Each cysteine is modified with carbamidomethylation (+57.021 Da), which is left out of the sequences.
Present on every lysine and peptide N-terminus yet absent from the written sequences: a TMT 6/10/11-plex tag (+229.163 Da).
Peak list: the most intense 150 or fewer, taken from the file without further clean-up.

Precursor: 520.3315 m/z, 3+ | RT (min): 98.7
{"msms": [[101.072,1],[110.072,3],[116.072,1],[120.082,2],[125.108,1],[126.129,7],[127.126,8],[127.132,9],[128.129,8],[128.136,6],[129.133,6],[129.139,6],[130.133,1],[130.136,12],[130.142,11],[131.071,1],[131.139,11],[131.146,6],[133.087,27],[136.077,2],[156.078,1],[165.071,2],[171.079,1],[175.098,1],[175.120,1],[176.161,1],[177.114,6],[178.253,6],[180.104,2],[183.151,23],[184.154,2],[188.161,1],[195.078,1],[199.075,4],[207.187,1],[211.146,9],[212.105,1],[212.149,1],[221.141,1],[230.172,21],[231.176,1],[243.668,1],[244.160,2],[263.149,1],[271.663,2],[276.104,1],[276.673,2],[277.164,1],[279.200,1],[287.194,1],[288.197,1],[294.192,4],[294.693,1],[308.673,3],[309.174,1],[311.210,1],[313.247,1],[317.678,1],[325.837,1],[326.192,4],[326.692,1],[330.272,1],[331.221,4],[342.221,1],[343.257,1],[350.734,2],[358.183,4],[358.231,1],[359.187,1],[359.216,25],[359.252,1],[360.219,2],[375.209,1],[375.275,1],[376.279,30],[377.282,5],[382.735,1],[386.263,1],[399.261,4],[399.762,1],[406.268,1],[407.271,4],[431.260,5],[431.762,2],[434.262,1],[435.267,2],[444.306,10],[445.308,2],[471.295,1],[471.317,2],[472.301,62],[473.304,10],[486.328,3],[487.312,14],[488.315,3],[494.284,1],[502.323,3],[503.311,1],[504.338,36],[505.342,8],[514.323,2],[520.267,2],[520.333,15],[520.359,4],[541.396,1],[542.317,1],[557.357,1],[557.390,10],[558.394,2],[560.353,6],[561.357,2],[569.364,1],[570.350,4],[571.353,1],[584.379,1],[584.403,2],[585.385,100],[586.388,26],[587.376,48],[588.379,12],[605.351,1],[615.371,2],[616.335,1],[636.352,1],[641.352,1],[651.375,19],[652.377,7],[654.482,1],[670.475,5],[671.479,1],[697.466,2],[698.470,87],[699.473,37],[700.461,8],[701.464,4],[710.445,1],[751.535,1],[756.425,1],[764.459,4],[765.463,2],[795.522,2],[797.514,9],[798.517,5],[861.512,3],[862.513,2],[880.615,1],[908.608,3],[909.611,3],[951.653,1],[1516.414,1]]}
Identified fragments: y1 376.279; y2 504.338; y3 651.375; y3^2+ 326.192; y4 764.459; y4^2+ 382.735; y5 861.512; y5^2+ 431.260; b1 359.216; b2 472.301; b3 585.385; b4 698.470; b5 795.522; b6 908.608; y1-NH3 359.252; y2-H2O 486.328; y2-NH3 487.312; y2-NH3^2+ 244.160; y3-CH4SO 587.376; y3-CH4SO^2+ 294.192; y3-NH3^2+ 317.678; y4-CH4SO 700.461; y4-CH4SO^2+ 350.734; y5-CH4SO 797.514; y5-CH4SO^2+ 399.261; a1 331.221; a2 444.306; a3 557.390; a4 670.475; a6 880.615; prec-H2O^3+ 514.323; prec^3+ 520.333; int. LP-CO 183.151; int. LP 211.146; int. M[+15.9949]Q 276.104; int. PIM[+15.9949] 358.183; immonium Q 101.072; cleaved tag 230.172; reporter ion 126.129; reporter ion 127.126; reporter ion 127.132; reporter ion 128.129; reporter ion 128.136; reporter ion 129.133; reporter ion 129.139; reporter ion 130.133; reporter ion 130.136; reporter ion 130.142; reporter ion 131.139; reporter ion 131.146; int. LP-CO M+1 184.154; int. LP M+1 212.149; cleaved tag M+1 231.176; y3-CH4SO^2+ M+1 294.693; y3^2+ M+1 326.692; int. PIM[+15.9949] M+1 359.187; b1 M+1 360.219; y1 M+1 377.282; y5-CH4SO^2+ M+1 399.762; y5^2+ M+1 431.762; a2 M+1 445.308; b2 M+1 473.304; y2-NH3 M+1 488.315; y2 M+1 505.342; a3 M+1 558.394; b3 M+1 586.388; y3-CH4SO M+1 588.379; y3 M+1 652.377; a4 M+1 671.479; b4 M+1 699.473; y4-CH4SO M+1 701.464; y4 M+1 765.463; y5-CH4SO M+1 798.517; y5 M+1 862.513; b6 M+1 909.611
Putative peptide: EIILPIM[+15.9949]QK
Confidence: 0.99
PTMs: oxidation on M7
Chemical formula: C66[13C]8H129N13[15N]2O18S
Calculated mass: 1557.9570 Da
Share of listed intensity explained: 85%
Bonds covered: 8 of 8
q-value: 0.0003
Measured neutral mass: 1557.973 Da
Residues the ladder does not order: none

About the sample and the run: Sample: Desulfitobacterium hafniense DCB-2. The sample: strain: DCB-2; material: cells; extract: OFF-Gel peptide fraction; fraction: 05. Proteolysis: trypsin. Fragment spectra were generated by HCD and measured on Orbitrap Fusion Lumos.